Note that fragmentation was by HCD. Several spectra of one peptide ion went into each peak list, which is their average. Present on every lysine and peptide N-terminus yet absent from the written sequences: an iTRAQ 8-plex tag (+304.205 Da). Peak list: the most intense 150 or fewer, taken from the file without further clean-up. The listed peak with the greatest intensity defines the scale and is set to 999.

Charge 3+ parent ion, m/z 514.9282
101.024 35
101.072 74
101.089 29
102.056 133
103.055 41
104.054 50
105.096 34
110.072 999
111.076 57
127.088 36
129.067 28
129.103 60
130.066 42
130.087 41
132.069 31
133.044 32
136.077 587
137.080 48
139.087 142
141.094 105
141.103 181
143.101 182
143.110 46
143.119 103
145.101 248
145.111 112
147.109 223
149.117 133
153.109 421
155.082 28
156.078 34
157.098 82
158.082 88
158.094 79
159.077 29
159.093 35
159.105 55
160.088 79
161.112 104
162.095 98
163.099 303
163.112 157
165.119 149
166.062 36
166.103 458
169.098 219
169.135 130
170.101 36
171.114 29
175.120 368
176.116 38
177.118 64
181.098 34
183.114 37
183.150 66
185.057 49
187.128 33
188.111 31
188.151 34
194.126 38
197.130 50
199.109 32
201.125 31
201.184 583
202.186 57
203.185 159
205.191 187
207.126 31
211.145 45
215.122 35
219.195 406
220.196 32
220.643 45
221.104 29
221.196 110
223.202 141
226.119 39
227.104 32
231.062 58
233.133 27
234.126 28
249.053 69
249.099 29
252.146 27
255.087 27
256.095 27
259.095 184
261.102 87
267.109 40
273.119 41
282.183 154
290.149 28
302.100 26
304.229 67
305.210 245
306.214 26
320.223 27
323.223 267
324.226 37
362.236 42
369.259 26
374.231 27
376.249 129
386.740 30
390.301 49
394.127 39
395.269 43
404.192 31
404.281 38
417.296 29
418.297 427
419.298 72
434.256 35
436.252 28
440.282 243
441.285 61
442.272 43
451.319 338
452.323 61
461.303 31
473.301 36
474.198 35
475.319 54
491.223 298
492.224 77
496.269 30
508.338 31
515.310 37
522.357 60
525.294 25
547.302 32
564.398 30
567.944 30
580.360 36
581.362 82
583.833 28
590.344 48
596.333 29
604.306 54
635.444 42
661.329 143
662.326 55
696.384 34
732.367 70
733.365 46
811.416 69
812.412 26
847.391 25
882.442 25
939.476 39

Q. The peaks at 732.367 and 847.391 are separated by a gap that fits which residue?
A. The two peaks differ by 115.024; this matches aspartate (D), residue mass 115.027.

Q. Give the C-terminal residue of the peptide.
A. Arginine, R.

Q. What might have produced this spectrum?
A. LYN(deam)DAGISNDR
Certainty: very high, 99%

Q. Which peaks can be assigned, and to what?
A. 136.08 Y immonium; 137.08 Y immonium isotope; 158.09 y1-17; 175.12 y1; 273.12 y2-17; 290.15 y2; 305.21 cleaved tag; 306.21 cleaved tag isotope; 390.30 a1; 404.19 y3; 418.30 b1; 419.30 b1 isotope; 474.20 y4-17; 491.22 y4; 492.22 y4 isotope; 581.36 b2; 604.31 y5; 661.33 y6; 662.33 y6 isotope; 696.38 b3; 732.37 y7; 733.37 y7 isotope; 811.42 b4; 812.41 b4 isotope; 847.39 y8; 939.48 b6

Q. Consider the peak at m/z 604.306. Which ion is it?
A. m/z 604.306 corresponds to y5, i.e. the last 5 residues (ISNDR), charge 1+.

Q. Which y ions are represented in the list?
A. y1, y2, y3, y4, y5, y6, y7 and y8.

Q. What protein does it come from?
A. Transaldolase B (talB, P0A870), residues 118 to 128.

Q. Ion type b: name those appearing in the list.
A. b1, b2, b3, b4 and b6.